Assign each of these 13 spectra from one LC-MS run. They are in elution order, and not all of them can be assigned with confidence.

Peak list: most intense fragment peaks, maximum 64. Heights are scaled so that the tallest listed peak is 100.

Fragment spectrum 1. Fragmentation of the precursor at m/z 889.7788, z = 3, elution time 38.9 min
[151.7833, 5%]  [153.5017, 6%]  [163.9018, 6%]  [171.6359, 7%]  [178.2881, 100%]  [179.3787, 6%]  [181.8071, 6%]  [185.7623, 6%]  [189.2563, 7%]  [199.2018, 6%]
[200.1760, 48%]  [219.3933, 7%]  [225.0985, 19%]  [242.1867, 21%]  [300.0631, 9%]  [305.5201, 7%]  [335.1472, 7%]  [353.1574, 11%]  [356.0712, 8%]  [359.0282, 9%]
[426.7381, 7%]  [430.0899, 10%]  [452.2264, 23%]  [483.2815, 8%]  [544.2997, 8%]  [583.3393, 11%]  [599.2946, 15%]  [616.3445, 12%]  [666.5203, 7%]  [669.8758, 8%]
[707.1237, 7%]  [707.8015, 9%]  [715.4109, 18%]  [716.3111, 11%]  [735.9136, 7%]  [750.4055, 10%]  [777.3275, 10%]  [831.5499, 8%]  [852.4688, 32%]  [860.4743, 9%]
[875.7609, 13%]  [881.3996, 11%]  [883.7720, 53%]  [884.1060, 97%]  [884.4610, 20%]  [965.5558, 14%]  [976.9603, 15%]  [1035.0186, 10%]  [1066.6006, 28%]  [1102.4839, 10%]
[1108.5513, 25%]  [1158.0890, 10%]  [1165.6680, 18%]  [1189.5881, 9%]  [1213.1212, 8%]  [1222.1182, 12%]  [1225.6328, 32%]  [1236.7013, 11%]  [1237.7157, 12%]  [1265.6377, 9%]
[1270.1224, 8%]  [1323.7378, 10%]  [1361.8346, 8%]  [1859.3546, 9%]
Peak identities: b2 at 225.0985; b3-18 at 335.1472; b3 at 353.1574; y7^2 at 426.7381; b4 at 452.2264; y8^2 at 483.2815; y10^2 at 583.3393; b5 at 599.2946; y5 at 616.3445; b13-17^2 at 707.8015; y6 at 715.4109; b13^2 at 716.3111; y7 at 852.4688; precursor-18^3 at 883.7720; precursor-17^3 at 884.1060; y8 at 965.5558; b18^2 at 976.9603; y19^2 at 1035.0186; y9 at 1066.6006; b10 at 1102.4839; y20^2 at 1108.5513; y21^2 at 1158.0890; y10 at 1165.6680; y22-18^2 at 1213.1212; y22^2 at 1222.1182; y11 at 1236.7013; y23^2 at 1265.6377; y12 at 1323.7378
Best match: HSQVFSTAEDNQSAVTIHVLQGE[Methyl]R
Chance of being right: 80%
Close rivals: something unlisted, 20%

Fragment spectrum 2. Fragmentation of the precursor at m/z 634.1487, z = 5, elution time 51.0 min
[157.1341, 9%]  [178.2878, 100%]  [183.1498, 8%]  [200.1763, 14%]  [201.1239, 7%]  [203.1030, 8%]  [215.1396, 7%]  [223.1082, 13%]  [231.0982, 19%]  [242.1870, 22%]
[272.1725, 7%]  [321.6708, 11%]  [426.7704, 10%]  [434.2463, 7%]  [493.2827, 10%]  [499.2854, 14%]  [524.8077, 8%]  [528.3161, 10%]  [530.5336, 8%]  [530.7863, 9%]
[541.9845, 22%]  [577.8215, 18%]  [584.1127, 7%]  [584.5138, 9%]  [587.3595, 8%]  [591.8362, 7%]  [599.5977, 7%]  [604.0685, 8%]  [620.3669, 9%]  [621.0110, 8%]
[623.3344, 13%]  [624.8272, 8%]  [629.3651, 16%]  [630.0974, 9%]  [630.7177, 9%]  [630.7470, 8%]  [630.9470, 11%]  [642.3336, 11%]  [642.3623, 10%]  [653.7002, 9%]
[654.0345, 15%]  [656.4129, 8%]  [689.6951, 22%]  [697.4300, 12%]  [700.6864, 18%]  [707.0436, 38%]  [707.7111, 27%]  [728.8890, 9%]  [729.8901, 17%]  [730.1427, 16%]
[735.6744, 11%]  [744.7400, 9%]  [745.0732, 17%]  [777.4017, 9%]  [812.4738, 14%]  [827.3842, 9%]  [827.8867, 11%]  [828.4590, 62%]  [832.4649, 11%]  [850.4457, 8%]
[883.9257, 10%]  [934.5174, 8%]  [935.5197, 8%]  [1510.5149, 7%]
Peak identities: y6^2 at 321.6708; y11^2 at 591.8362; y6 at 642.3336; y18^3 at 653.7002; y18^3 iso1 at 654.0345; y19^3 at 707.0436; y20^3 at 744.7400; y20^3 iso1 at 745.0732; b8 at 934.5174; b8 iso1 at 935.5197
Best match: FRVPYGTLLC[Carbamidomethyl]VSDKPLHGEIKLPGQANR as its M+1 isotope
Chance of being right: 35%
Close rivals: something unlisted, 65%

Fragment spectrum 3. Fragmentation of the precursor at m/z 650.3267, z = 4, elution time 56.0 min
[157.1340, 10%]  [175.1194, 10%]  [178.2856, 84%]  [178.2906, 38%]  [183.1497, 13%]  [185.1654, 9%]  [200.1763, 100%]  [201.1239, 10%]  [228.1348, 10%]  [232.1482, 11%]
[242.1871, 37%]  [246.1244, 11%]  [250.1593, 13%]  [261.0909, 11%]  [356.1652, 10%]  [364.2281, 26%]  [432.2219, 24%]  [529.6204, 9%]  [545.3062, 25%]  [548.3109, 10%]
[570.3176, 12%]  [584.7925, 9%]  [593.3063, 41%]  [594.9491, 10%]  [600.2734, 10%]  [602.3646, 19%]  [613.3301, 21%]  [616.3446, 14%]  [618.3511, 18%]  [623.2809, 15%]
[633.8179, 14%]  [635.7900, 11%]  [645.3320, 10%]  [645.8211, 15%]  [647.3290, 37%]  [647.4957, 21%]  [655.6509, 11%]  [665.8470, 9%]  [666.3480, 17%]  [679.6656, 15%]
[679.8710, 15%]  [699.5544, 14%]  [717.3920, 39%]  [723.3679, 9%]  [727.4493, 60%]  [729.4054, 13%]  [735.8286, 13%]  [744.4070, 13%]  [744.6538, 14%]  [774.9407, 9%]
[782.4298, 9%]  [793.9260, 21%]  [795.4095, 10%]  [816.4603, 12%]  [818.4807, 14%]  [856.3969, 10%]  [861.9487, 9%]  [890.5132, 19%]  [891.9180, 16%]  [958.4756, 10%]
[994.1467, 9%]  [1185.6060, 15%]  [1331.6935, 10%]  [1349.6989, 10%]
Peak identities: y1 at 175.1194; y4 at 432.2219; y5 at 545.3062; b9^2 at 600.2734; y6 at 616.3446; b10^2 at 635.7900; precursor-18^4 at 645.8211; y7 at 717.3920; b12^2 at 735.8286; y8 at 816.4603; b14^2 at 856.3969; b15^2 at 891.9180
Best match: ERQEQQEQE[Methyl]AAELQAVTAIAEGR
Chance of being right: 10%
Close rivals: ERQEQQE[Methyl]QEAAELQAVTAIAEGR, 10%; E[Methyl]RQEQQEQEAAELQAVTAIAEGR, 10%; ERQE[Methyl]QQEQEAAELQAVTAIAEGR, 10%; something unlisted, 60%
Positional isomers that this scan does not fully resolve.

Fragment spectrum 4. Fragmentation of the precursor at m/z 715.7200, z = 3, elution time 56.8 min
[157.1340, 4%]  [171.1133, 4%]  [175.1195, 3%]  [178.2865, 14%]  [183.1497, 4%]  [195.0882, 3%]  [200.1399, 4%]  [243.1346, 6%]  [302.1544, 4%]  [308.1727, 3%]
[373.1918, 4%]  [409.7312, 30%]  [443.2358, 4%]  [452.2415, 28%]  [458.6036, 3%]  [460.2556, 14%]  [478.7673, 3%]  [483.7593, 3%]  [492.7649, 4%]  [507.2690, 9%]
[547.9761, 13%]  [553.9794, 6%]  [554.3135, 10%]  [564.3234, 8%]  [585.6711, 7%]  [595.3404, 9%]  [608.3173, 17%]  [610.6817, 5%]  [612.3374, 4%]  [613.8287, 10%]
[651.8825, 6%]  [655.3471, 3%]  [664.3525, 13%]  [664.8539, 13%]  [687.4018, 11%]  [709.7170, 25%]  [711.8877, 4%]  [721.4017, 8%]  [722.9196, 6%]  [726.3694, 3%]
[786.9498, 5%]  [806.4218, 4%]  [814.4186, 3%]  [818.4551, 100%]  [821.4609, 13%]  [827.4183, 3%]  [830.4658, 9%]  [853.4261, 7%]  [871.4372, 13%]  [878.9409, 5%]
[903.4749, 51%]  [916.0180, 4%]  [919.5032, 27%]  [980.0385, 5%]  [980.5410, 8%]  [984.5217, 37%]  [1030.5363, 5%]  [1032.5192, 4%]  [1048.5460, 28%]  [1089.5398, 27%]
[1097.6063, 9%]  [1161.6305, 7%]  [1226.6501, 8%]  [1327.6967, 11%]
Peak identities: none
Best match: no reliable match

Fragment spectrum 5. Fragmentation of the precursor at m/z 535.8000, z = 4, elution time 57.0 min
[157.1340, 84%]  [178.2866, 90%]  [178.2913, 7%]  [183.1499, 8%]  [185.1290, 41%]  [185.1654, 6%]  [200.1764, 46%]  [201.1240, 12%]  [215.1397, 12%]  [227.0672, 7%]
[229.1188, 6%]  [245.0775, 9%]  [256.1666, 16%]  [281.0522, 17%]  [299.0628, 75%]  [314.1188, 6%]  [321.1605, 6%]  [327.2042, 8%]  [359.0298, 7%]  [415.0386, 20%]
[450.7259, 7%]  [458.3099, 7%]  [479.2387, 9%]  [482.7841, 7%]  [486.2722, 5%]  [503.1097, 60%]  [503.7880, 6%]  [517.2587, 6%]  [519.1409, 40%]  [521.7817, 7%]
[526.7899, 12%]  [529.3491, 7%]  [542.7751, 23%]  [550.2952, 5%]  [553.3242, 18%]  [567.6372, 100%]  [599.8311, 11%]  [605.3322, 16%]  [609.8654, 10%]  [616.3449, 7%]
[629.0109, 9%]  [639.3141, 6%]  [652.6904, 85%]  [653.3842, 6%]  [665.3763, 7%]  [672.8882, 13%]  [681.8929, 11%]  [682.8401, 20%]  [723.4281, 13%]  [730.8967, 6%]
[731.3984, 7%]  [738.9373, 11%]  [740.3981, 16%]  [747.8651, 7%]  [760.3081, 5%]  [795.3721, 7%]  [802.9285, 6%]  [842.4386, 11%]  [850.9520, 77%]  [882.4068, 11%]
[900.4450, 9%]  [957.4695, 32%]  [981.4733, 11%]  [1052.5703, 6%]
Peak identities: a2 at 157.1340; b2 at 185.1290; b3 at 256.1666; b4 at 327.2042; y4 at 458.3099; y5 at 529.3491; y15^3 at 567.6372; y16^3 at 605.3322; y17^3 at 629.0109; y18^3 at 652.6904; y12^2 at 665.3763; y7 at 723.4281; y13^2 at 730.8967; y13^2 iso1 at 731.3984; y15-17^2 at 842.4386; y15^2 at 850.9520
Best match: AIAAIPE[Methyl]MHELNIGHAIIGR
Chance of being right: 35%
Close rivals: something unlisted, 65%

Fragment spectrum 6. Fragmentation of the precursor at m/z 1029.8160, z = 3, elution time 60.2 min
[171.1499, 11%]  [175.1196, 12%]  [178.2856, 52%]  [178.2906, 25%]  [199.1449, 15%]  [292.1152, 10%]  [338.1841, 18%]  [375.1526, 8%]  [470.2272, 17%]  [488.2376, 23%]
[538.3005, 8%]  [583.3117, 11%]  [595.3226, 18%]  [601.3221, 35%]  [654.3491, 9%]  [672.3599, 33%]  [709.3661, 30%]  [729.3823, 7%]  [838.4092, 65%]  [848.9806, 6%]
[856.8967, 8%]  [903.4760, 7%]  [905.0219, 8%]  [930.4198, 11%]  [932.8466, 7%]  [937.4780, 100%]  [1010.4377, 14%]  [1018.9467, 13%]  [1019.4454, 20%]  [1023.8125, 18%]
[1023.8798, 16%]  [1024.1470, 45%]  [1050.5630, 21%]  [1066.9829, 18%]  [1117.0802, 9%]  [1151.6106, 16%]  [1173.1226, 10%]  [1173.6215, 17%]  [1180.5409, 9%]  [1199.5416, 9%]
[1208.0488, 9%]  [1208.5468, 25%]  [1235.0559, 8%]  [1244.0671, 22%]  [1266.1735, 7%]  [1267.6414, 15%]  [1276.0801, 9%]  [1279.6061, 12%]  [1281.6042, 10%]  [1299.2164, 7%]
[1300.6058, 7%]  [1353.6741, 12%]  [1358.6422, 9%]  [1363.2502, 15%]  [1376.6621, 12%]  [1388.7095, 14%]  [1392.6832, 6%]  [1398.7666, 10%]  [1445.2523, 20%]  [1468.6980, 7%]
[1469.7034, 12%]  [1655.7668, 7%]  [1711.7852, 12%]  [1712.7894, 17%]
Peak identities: y1 at 175.1196; y2 at 338.1841; b4 at 375.1526; b5-18 at 470.2272; b5 at 488.2376; y4 at 538.3005; b6-18 at 583.3117; y5 at 595.3226; b6 at 601.3221; b7-18 at 654.3491; b7 at 672.3599; y6 at 709.3661; b8 at 729.3823; y7 at 838.4092; y8 at 937.4780; precursor-17^3 at 1023.8125; precursor-17^3 iso1 at 1024.1470; y9 at 1050.5630; y10 at 1151.6106; y23-17^2 at 1199.5416; y23^2 at 1208.0488; y23^2 iso1 at 1208.5468; y24-17^2 at 1235.0559; y12 at 1353.6741; b14-17 at 1358.6422; y13 at 1468.6980; y13 iso1 at 1469.7034; y16 at 1711.7852; y16 iso1 at 1712.7894
Best match: ASDTLLAGGTM[Oxidation]NNLGGEDSDTIVENGSIYR as its M+1 isotope
Chance of being right: 80%
Close rivals: ASDTLLAGGTM[Oxidation]N[Deamidated]NLGGEDSDTIVENGSIYR, 5%; something unlisted, 15%
Deamidation and a 13C precursor both add about 1 Da.

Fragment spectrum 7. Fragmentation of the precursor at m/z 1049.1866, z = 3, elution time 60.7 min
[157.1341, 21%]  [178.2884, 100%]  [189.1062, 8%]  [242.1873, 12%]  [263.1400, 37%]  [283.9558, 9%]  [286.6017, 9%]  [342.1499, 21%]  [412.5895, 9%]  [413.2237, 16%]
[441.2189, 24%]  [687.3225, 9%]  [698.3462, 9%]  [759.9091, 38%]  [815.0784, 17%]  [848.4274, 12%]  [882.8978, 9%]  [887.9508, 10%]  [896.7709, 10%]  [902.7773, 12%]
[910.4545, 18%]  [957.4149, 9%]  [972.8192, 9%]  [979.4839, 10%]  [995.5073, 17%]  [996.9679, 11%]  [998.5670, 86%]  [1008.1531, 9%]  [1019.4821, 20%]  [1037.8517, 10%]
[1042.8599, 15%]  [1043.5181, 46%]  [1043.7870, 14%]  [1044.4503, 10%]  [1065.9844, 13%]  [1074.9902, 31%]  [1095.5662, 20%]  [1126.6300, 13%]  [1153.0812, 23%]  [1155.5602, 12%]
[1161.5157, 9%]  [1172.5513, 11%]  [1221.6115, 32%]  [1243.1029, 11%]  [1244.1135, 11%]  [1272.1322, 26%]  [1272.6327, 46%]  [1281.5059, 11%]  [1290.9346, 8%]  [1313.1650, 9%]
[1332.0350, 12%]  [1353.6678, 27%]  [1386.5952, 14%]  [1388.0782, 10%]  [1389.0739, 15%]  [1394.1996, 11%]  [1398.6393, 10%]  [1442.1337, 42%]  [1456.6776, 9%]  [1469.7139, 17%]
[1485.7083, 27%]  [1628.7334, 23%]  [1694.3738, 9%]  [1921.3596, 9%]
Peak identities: none
Best match: unassigned

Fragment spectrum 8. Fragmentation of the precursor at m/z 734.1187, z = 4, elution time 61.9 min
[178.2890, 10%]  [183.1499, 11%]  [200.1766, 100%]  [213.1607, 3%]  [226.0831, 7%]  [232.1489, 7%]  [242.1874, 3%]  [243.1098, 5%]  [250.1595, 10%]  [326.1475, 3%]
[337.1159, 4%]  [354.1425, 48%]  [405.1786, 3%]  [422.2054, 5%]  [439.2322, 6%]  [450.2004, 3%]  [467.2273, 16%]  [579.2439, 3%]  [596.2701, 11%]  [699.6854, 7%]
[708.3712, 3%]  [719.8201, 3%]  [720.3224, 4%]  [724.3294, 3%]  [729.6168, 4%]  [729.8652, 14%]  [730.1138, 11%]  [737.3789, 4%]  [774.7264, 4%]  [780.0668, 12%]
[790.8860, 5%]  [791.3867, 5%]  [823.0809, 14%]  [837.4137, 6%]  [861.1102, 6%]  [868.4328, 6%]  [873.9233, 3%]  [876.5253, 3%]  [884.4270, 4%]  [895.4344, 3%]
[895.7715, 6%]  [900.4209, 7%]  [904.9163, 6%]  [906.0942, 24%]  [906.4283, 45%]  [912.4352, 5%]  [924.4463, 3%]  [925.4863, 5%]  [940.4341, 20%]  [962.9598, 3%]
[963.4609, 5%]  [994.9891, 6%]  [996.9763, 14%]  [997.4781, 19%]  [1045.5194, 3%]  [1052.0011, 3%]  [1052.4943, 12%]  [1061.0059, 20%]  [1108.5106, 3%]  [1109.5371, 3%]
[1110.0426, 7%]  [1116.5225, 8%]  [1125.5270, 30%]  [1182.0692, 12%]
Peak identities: none
Best match: no confident match

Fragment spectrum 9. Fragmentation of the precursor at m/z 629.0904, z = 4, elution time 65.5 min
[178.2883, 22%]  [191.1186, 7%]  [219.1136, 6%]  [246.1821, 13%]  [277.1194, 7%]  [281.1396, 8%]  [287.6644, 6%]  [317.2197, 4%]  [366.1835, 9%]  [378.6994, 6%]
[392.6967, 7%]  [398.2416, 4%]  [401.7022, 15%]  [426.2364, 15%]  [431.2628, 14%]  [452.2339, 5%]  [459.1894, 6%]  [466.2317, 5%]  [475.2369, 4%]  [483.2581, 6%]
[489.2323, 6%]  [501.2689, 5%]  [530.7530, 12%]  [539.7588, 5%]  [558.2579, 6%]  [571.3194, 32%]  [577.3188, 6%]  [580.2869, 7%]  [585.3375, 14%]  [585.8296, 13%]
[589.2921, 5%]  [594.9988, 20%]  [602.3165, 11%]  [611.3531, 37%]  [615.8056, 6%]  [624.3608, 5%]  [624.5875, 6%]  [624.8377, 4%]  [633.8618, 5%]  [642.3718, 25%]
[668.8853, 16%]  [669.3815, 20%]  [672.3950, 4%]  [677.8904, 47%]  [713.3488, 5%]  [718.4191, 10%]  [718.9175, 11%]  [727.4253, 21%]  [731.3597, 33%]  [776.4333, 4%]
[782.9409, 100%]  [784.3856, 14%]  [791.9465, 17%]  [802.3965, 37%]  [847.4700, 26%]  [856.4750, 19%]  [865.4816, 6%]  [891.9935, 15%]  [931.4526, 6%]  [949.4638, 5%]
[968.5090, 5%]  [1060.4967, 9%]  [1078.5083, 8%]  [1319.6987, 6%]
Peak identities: none
Best match: no confident match

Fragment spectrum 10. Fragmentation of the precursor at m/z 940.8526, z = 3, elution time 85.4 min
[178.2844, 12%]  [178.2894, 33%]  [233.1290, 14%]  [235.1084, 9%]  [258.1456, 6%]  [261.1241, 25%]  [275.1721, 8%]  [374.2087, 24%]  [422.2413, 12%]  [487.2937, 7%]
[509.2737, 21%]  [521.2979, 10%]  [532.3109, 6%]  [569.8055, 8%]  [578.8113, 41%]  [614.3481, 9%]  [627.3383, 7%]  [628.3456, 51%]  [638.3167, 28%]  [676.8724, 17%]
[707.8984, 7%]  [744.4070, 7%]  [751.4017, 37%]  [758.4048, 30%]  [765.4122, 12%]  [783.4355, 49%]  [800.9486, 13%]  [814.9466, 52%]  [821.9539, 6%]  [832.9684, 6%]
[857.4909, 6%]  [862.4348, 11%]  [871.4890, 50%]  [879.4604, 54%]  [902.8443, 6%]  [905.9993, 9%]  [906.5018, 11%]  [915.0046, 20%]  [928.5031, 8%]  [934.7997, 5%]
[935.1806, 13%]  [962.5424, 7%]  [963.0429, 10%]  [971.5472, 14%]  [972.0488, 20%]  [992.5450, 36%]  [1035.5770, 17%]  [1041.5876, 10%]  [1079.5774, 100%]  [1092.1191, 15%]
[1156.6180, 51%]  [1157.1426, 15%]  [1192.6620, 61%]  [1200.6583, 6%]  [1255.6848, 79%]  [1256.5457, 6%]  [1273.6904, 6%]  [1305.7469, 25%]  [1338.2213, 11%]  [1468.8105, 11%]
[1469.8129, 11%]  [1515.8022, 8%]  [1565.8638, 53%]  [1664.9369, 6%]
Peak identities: none
Best match: unassigned

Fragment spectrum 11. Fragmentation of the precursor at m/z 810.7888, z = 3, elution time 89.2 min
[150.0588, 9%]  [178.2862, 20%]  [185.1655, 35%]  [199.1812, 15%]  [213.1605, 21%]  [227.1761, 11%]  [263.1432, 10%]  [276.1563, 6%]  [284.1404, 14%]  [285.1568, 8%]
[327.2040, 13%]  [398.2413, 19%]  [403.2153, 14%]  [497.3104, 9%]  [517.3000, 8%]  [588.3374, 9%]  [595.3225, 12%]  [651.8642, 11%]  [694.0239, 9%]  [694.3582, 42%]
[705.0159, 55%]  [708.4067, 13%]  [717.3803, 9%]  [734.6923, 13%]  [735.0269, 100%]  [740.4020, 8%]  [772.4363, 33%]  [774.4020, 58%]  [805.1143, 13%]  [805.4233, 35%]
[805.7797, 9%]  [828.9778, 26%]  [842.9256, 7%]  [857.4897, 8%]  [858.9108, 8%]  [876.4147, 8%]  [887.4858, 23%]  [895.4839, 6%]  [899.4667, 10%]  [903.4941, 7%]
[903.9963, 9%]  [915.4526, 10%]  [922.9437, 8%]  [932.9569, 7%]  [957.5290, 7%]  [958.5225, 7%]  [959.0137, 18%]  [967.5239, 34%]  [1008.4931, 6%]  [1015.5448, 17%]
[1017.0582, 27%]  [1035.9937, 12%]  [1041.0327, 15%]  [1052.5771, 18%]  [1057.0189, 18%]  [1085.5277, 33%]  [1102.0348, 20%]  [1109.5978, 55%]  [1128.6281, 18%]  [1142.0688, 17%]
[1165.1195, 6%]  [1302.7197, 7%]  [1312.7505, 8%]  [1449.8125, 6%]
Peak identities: none
Best match: unidentified

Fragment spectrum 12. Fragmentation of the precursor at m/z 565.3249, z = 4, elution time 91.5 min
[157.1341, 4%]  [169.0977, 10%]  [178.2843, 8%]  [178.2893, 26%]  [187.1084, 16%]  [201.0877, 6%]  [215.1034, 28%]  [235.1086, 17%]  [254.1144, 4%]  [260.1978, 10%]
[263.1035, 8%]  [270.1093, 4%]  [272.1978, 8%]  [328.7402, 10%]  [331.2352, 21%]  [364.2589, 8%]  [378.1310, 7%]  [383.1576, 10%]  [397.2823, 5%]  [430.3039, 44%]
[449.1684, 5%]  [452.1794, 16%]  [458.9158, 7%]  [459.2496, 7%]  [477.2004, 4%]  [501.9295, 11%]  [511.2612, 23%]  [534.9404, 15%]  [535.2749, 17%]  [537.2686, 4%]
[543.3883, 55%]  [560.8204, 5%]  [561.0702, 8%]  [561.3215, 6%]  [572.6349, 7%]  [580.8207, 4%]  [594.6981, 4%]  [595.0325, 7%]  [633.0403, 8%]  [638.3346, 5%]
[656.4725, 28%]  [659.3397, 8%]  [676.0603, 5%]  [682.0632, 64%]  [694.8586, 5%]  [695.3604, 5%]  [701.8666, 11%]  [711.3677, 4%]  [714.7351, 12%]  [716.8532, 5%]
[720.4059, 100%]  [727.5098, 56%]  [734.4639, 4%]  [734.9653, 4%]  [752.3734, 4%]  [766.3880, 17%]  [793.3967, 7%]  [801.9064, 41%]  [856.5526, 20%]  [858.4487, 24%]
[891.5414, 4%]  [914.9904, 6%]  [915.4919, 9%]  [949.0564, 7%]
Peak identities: a2 at 187.1084; internal-EA at 201.0877; b2 at 215.1034; internal-DF-28 at 235.1086; y2 at 260.1978; internal-DF at 263.1035; y5^2 at 272.1978; y6^2 at 328.7402; y3 at 331.2352; y7^2 at 364.2589; internal-DFD at 378.1310; internal-ALLV at 397.2823; y4 at 430.3039; internal-DFDA at 449.1684; b4 at 477.2004; b13^3 at 511.2612; b14^3 at 534.9404; b14^3 iso1 at 535.2749; y5 at 543.3883; precursor-18^4 at 560.8204; precursor-17^4 at 561.0702; precursor-17^4 iso1 at 561.3215; b15^3 at 572.6349; y16^3 at 594.6981; y16^3 iso1 at 595.0325; y17^3 at 633.0403; y6 at 656.4725; y18^3 at 682.0632; b12^2 at 701.8666; y19^3 at 720.4059; y7 at 727.5098; y13^2 at 734.4639; y13^2 iso1 at 734.9653; b13^2 at 766.3880; b14-17^2 at 793.3967; b14^2 at 801.9064; y8 at 856.5526; b15^2 at 858.4487; y16^2 at 891.5414; b16^2 at 914.9904; b16^2 iso1 at 915.4919; y17^2 at 949.0564
Best match: VDFDADKLKE[Methyl]NLEALLVALK
Chance of being right: 65%
Close rivals: VDFDAD[Methyl]KLKENLEALLVALK, 10%; VDFDADKLK[Methyl]ENLEALLVALK, 5%; something unlisted, 20%
Positional isomers that this scan does not fully resolve.

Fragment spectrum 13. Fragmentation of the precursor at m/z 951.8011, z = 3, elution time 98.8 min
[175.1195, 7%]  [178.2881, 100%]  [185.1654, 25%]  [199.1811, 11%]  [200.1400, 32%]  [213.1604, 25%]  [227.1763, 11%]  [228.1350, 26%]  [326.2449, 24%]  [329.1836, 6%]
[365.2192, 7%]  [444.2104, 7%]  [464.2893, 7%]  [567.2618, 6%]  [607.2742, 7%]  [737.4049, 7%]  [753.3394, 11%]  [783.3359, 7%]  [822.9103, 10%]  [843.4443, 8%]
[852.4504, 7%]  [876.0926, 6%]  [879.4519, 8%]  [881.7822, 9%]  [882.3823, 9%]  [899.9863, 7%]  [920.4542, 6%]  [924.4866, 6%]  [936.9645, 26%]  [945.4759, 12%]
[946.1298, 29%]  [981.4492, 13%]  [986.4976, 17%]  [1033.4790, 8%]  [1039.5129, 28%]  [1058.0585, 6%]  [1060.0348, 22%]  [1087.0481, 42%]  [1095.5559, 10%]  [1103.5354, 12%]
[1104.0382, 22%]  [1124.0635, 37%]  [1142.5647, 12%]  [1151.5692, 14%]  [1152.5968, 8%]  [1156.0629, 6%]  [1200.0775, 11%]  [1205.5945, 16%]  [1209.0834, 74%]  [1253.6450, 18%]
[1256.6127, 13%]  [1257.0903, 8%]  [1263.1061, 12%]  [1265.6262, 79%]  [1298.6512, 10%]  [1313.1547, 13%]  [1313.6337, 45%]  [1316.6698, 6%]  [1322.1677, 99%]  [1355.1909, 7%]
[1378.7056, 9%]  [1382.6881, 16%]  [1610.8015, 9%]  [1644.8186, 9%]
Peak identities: a2 at 200.1400; b2 at 228.1350; b3 at 329.1836; b4 at 444.2104; y4 at 567.2618; b5 at 607.2742; y6 at 783.3359; y15^2 at 822.9103; y24^3 at 876.0926; y16^2 at 879.4519; y17^2 at 936.9645; precursor-17^3 at 946.1298; y18^2 at 986.4976; y8 at 1033.4790; y19^2 at 1060.0348; y20-17^2 at 1087.0481; y20^2 at 1095.5559; y21^2 at 1124.0635; y22^2 at 1205.5945; y23^2 at 1263.1061; y11-18 at 1298.6512; y24^2 at 1313.6337; y11 at 1316.6698; y15 at 1644.8186
Best match: NLTDYGAFVDLGGVDGLLHITDMAW[Dioxidation]K
Chance of being right: 65%
Close rivals: NLTDYGAFVDLGGVDGLLHITDM[Dioxidation]AWK, 25%
Positional isomers that this scan does not fully resolve.

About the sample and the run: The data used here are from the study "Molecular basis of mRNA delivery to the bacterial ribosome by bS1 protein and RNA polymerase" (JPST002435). The specimen is from Escherichia coli. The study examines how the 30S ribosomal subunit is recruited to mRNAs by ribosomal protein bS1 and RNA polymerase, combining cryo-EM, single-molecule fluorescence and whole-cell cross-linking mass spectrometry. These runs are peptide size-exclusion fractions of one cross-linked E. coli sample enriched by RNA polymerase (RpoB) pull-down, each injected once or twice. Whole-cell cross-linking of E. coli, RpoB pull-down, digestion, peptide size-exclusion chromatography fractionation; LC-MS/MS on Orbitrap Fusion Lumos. The sample: fraction: peptide SEC fraction 7. Digest: trypsin. The peptide ions were fragmented by HCD; the mass spectrometer was Orbitrap Fusion Lumos.